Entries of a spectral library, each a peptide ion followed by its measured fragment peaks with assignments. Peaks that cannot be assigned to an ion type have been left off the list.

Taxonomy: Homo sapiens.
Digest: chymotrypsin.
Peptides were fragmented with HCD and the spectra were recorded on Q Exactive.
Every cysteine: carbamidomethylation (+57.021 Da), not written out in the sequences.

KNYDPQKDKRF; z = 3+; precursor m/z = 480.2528
136.0756: 35 = imm(Y)
226.1184: 21 = b2-NH3+
250.1185: 7 = int. NY-CO
278.1133: 7 = int. NY
347.2053: 4 = y5++
393.1396: 6 = int. NYD
402.7224: 6 = y6-NH3++
450.2821: 38 = y3+
459.7611: 100 = y7++
469.2393: 10 = int. DPQK
474.5771: 16 = prec-NH3+++
504.2080: 20 = b4-NH3+
517.2744: 5 = y8++
521.2350: 37 = b4+
565.3093: 16 = y4+
598.8062: 9 = y9++
647.3150: 7 = y10-NH3++
655.8273: 25 = y10++
693.4037: 22 = y5+
821.4622: 7 = y6+
918.5148: 12 = y7+
Confidence: confident, 99%

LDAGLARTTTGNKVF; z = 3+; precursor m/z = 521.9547
120.0809: 13 = imm(F)
166.0863: 15 = y1+
201.1233: 73 = a2+
229.1182: 100 = b2+
244.0927: 14 = int. DAG
265.1542: 15 = y2+
547.8019: 11 = y10++
632.8540: 21 = y12++
668.3721: 38 = y13++
725.8855: 30 = y14++
Confidence: confident, 99%

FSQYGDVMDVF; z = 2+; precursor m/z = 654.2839
120.0810: 100 = imm(F)
166.0863: 92 = y1+
187.1077: 19 = int. DV-CO
215.1026: 14 = int. DV
216.0985: 11 = int. SQ
247.0740: 23 = int. MD
265.1543: 21 = y2+
292.1282: 5 = int. QY
336.1183: 7 = int. YGD
345.1556: 15 = b3-H2O+
346.1425: 18 = b3-NH3+
363.1660: 15 = b3+
464.1758: 5 = int. QYGD
526.2321: 11 = b4+
566.2309: 5 = b5-NH3+
680.2692: 8 = b6-H2O+
681.2514: 18 = b6-NH3+
698.2731: 16 = b6+
769.3540: 5 = a7+
779.3327: 10 = b7-H2O+
797.3464: 14 = b7+
928.3983: 6 = b8+
1043.4104: 8 = b9+
Confidence: confident, 99%